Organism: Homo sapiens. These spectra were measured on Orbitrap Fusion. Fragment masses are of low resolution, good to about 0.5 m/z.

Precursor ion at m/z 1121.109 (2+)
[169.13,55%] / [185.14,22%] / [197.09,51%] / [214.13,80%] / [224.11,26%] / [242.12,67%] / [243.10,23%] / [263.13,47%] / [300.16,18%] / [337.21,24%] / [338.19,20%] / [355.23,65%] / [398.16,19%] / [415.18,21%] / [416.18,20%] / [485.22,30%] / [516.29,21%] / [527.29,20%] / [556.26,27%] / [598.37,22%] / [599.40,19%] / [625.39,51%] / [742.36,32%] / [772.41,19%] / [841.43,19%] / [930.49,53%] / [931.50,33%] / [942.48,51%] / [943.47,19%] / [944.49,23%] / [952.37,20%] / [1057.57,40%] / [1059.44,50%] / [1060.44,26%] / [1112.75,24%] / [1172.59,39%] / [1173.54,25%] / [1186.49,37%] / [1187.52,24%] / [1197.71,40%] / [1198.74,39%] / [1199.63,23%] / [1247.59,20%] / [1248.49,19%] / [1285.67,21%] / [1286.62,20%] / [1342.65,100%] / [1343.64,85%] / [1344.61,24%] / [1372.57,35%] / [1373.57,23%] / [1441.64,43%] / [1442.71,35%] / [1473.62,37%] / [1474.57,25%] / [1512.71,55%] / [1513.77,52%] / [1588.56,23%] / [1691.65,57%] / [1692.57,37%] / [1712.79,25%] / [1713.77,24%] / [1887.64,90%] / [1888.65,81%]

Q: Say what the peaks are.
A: {"185.14": "y1 +R[Label:13C(6)15N(4)]", "625.39": "y6", "930.49": "y9 +GTF", "1059.44": "y10 +E", "1172.59": "y11 +L", "1285.67": "y12 +L", "1342.65": "y13 +G", "1441.64": "y14 +V", "1512.71": "y15 +A", "1712.79": "y17 +SI", "416.18": "b5", "398.16": "b5-H2O", "598.37": "b7-H2O", "772.41": "y7 or a9", "931.50": "y9 isotope", "1060.44": "y10 isotope", "1173.54": "y11 isotope", "1286.62": "y12 isotope", "1343.64": "y13 isotope", "1442.71": "y14 isotope", "1513.77": "y15 isotope", "1713.77": "y17 isotope"}

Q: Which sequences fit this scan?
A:
1. STGVALSIAVGLLEGTFPNTGAR[Label:13C(6)15N(4)], probability 99%

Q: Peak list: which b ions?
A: b5.

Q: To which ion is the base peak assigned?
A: You are looking at y13 at m/z 1342.65, which corresponds to the last 13 residues (GLLEGTFPNTGAR), charge 1+.

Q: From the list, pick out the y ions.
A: y1, y6, y9, y10, y11, y12, y13, y14, y15 and y17.

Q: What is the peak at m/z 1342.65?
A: The ion y13 gives the peak at m/z 1342.65; it corresponds to the last 13 residues (GLLEGTFPNTGAR), charge 1+.